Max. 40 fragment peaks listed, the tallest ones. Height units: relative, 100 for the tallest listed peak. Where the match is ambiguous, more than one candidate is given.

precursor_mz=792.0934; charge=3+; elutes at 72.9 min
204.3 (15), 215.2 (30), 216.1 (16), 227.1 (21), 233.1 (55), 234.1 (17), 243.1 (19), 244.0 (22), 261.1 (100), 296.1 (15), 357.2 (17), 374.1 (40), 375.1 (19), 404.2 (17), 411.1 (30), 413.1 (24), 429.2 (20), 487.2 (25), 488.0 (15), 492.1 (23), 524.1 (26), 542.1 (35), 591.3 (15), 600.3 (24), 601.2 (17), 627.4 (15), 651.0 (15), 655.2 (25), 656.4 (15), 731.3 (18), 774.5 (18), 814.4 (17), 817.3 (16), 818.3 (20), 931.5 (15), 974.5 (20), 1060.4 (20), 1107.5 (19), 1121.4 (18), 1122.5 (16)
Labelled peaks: 261.1 -> y2 +NK, 374.1 -> y3 +L, 487.2 -> y4 +I, 600.3 -> y5 +L, 814.4 -> y7 +DV, 974.5 -> y8 +C(+57.02), 1121.4 -> y9 +F, 243.1 -> b2 +EI, 429.2 -> b4 +AD, 542.1 -> b5 +L, 655.2 -> b6 +L, 627.4 -> b11^2+, 357.2 -> y3-NH3, 296.1 -> b3-H2O, 411.1 -> b4-H2O, 524.1 -> b5-H2O, 1107.5 -> b10-NH3, 215.2 -> a2 or b4^2+, 244.0 -> y2-NH3 or y4^2+, 1122.5 -> y9 isotope
Matches:
* EIADLLIDQIEFC(+57.02)DVLILNK (prob. 99%)
Monoisotopic mass: 2373.2502 Da; Matched intensity: 58%; Cleavages seen: 11 of 19; Source protein: Zinc chaperone YciC (yciC, P94400); Location: 165-184; Order not shown by the fragments: E1-I2, A3-D4, I7-E11, D14-V15, N19-K20

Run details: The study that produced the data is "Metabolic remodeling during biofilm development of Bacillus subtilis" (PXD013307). This one is from Bacillus subtilis subsp. subtilis NCIB 3610 = ATCC 6051 = DSM 10. Conditions of this sample: strain: NCIB 3610; material: pellicle biofilm cells; time: 28 h. Proteolysis was carried out with trypsin. The fragments were produced by HCD. Fragment m/z values are accurate only to about 0.5.